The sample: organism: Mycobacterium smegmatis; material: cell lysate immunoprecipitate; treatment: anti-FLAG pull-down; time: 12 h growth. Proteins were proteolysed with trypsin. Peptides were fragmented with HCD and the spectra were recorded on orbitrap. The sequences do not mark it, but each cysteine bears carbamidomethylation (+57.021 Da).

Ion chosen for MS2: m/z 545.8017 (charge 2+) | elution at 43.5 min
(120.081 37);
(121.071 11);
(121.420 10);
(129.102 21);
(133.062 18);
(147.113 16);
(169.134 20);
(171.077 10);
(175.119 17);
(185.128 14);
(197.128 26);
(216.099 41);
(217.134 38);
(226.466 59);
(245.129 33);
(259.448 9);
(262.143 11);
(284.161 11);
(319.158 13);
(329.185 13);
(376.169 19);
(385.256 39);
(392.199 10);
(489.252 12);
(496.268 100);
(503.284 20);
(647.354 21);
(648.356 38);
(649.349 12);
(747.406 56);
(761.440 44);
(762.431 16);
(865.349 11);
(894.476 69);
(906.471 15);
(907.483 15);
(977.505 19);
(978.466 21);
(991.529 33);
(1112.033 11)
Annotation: 120.081 is imm. F; 129.102 is y1-H2O; 147.113 is y1; 169.134 is a2; 197.128 is b2; 262.143 is y2; 319.158 is y3; 376.169 is int(PFM); 392.199 is int(FML); 489.252 is int(PFML); 496.268 is y9^2+; 503.284 is y5; 747.406 is y7; 894.476 is y8; 991.529 is y9
Top hit: VPFMLLAGDK
Assignment confidence: 0.99
Elemental formula: C51H83N11O13S | Error: -0.4 ppm | Explained intensity: 46% | Bond coverage: 7 of 9 | Observed mass: 1089.589 Da | Residues the ladder does not order: M4-L5, L6-A7